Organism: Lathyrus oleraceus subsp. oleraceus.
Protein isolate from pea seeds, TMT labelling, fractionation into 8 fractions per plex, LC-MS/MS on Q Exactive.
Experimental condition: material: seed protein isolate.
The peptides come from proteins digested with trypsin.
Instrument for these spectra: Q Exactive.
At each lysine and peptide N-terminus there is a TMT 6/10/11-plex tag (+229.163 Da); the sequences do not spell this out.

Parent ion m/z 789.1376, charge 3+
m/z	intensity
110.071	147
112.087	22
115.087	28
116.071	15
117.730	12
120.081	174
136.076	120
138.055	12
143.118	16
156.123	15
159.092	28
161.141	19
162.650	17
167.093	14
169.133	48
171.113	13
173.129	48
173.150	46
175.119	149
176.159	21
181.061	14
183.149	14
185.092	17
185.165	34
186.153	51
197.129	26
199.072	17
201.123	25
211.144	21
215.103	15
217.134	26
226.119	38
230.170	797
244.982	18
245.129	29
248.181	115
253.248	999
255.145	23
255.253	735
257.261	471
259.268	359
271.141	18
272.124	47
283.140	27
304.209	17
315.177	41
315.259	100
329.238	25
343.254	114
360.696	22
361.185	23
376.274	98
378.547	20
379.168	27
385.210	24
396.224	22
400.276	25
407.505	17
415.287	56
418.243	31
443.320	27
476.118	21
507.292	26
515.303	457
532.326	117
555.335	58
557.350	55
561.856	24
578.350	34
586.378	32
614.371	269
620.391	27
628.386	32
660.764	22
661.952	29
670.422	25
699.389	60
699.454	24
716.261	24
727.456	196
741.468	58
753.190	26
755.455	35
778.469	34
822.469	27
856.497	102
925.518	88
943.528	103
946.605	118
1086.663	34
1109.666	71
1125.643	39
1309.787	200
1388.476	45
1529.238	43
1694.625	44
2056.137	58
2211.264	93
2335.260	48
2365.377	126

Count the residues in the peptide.
Residues: 17.

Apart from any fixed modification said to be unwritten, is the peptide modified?
Nope.

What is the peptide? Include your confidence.
IGDVIESLSLYGKPFLR - 99%

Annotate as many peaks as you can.
y1 175.119
y4 532.326
y6 946.605
y7 1109.666
y7^2 555.335
y9 1309.787
y11^2 755.455
b1 343.254
b2 400.276
b3 515.303
b4 614.371
b5 727.456
b6 856.497
b7 943.528
y3-17 418.243
b7-18 925.518
b9-18 1125.643
a1 315.259
a4 586.378
parent 2365.377
int GDV 272.124
int GDVI 385.210
int YGK 578.350
imm R-17 112.087
imm F 120.081
imm Y 136.076
tag ion 230.170

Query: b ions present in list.
b1, b2, b3, b4, b5, b6 and b7.